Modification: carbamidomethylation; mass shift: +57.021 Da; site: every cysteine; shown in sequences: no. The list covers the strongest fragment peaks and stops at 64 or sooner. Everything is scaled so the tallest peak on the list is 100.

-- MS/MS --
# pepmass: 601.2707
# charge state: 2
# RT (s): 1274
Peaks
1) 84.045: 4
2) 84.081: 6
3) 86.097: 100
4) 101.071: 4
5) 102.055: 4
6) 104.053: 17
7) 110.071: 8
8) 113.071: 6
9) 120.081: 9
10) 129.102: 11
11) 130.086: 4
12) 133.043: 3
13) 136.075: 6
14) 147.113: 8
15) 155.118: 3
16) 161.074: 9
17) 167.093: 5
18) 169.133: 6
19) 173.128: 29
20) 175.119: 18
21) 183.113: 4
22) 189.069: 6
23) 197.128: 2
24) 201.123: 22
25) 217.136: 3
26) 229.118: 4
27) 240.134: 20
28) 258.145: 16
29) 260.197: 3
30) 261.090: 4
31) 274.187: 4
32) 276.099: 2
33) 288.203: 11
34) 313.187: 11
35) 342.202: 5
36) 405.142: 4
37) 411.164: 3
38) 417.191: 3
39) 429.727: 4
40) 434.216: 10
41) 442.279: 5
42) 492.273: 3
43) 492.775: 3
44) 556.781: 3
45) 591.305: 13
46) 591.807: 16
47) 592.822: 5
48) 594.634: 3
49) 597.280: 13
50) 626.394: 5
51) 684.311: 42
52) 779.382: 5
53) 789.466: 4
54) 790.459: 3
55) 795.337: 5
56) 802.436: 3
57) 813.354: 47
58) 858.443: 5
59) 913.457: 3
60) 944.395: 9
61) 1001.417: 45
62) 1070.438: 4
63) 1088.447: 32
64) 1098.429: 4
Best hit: LSGMESYCVR, probability 0.99
Modified residues: only the fixed ones; Chemical formula: C49H80N14O17S2; Calculated monoisotopic mass: 1200.5267 Da; Matched intensity: 71%; Cleavages seen: 9 of 9; Order not shown by the fragments: none
Assignments:
- 86.097: imm(L/I)
- 813.354: y6
- 1001.417: y8
- 684.311: y5
- 1088.447: y9
- 173.128: a2
- 201.123: b2
- 240.134: b3-H2O
- 175.119: y1
- 104.053: imm(M)
- 258.145: b3
- 597.280: y4
- 434.216: y3
- 944.395: y7
- 161.074: internal-GM-CO
- 189.069: internal-GM
- 136.075: imm(Y)
- 795.337: y6-H2O
- 84.045: imm(E-H2O)
- 183.113: b2-H2O
- 102.055: imm(E)
- 405.142: internal-SGME
- 261.090: internal-ME
- 1070.438: y9-H2O
- 274.187: y2
- 417.191: y3-NH3
- 133.043: imm(C(cam))
- 276.099: internal-SGM

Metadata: The origin of the sample is Homo sapiens. Recorded for this sample: run type: fraction series; strain: Hep3B; material: cells; health: hepatocellular carcinoma; method: Q Exactive, data-dependent LC-MS/MS; fraction: fraction 3. The fragmentation method was HCD.